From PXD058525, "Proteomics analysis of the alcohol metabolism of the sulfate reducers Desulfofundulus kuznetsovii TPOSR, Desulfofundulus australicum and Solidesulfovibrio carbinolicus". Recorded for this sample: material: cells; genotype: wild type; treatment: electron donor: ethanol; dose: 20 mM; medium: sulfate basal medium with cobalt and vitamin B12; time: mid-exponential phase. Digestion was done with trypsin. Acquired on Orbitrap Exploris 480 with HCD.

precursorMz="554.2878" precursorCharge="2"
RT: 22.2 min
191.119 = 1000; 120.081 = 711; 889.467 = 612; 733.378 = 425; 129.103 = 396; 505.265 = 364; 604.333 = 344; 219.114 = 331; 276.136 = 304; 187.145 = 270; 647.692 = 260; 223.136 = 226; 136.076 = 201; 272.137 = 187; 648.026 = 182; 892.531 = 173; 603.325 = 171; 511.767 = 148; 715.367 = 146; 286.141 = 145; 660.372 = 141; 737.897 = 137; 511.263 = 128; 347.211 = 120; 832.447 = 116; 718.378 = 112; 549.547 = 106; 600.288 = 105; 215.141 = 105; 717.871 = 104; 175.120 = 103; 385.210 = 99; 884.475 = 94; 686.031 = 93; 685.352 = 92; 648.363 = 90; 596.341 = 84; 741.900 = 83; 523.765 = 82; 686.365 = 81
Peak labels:
- y5, 505.265
- y6 +V, 604.333
- y7 +E, 733.378
- y8 +V, 832.447
- y9 +G, 889.467
- b2 +AF, 219.114
- b3 +G, 276.136
- y7-H2O, 715.367
- a2, 191.119
- int GVE, 286.141
- int GVEV, 385.210
- imm F, 120.081
Hits:
- AFGVEVKGDSV | 90%
Mods: none | Mass error: +0.2 ppm | Intensity explained: 53% | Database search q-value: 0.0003 | Measured neutral mass: 1106.561 Da | Specificity: one end was not made by the enzyme | Order not shown by the fragments: A1-F2, K7-V11